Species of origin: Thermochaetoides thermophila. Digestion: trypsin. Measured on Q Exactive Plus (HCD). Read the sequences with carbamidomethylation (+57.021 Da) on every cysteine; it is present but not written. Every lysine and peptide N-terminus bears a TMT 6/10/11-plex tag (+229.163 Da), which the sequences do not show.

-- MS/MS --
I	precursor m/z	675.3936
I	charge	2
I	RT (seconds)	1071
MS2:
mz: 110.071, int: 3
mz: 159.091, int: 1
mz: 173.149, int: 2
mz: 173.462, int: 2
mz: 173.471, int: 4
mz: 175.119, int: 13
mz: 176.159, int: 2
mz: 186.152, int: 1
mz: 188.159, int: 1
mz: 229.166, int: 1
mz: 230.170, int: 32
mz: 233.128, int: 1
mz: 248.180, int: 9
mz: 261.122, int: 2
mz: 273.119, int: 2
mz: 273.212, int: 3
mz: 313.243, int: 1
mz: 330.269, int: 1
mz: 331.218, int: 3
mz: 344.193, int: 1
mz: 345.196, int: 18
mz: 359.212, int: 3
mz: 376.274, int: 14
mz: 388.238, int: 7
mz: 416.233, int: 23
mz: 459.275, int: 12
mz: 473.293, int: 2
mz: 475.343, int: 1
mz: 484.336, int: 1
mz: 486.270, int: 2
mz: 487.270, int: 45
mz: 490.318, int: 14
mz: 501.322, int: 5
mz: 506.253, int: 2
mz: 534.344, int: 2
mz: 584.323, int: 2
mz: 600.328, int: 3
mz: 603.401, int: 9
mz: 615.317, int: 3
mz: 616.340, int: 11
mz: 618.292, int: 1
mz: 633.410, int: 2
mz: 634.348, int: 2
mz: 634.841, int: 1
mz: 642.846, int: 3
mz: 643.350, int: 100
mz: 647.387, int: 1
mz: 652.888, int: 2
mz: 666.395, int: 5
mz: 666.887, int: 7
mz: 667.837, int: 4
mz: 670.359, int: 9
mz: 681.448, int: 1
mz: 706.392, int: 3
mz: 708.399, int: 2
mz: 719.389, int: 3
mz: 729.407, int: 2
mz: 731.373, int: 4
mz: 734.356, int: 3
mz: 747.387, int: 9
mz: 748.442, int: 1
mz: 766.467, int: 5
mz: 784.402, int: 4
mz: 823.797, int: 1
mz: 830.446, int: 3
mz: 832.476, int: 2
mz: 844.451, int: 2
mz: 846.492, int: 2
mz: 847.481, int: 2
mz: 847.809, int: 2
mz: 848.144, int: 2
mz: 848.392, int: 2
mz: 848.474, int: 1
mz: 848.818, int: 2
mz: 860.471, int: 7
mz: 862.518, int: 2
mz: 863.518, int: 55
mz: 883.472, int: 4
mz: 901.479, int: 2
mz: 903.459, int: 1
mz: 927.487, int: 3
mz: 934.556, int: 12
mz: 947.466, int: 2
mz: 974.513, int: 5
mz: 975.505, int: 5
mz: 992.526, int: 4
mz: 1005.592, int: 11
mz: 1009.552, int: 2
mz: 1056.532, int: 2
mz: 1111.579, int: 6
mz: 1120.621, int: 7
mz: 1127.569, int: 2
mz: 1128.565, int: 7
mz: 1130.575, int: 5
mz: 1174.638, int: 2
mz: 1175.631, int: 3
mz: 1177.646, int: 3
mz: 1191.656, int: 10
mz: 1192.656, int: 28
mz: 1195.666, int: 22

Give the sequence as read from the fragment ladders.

Neutral mass 1348.773 Da (precursor m/z 675.3936, 2+).

The y series goes from the C-terminus, and its starting value is water plus a proton (19.018):
y1 376.274: +357.256 = K(+229.16)
y2 490.318: +114.044 = N
y3 603.401: +113.083 = L/I
y4 766.467: +163.066 = Y
y5 863.518: +97.051 = P
y6 934.556: +71.038 = A
y7 1005.592: +71.036 = A
Step from the last y ion to MH+: 344.19 = D with the terminal +229.16

Reading from the N-terminal end, the b series starts at a proton (1.007):
b1 345.196: +344.189 = D with the terminal +229.16
b2 416.233: +71.037 = A
b3 487.270: +71.037 = A
b4 584.323: +97.053 = P
b5 747.387: +163.064 = Y
b6 860.471: +113.084 = L/I
b7 974.513: +114.042 = N
Going from the last b ion to the whole peptide (MH+ minus water): 357.26 = K(+229.16)

matched_peptide = DAAPYLNK; calculated_mass = 1348.776 Da. The mass differences alone cannot distinguish L from I.

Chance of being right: 99%
Assigned peaks: 230.170 [whole tag], 345.196 [b1], 376.274 [y1], 388.238 [a2], 416.233 [b2], 459.275 [a3], 473.293 [y2-NH3], 487.270 [b3], 490.318 [y2], 584.323 [b4], 603.401 [y3], 666.395 [prec-H2O²⁺], 666.887 [prec-NH3²⁺], 719.389 [a5], 747.387 [b5], 766.467 [y4], 832.476 [a6], 846.492 [y5-NH3], 860.471 [b6], 863.518 [y5], 934.556 [y6], 974.513 [b7], 1005.592 [y7]
Likely also present: EM[Oxidation]IDNVIDR, charge 2, m/z 675.35; its peaks: 175.119 [y1], 616.340 [y5], 734.356 [b4], 844.451 [y7], 947.466 [b6]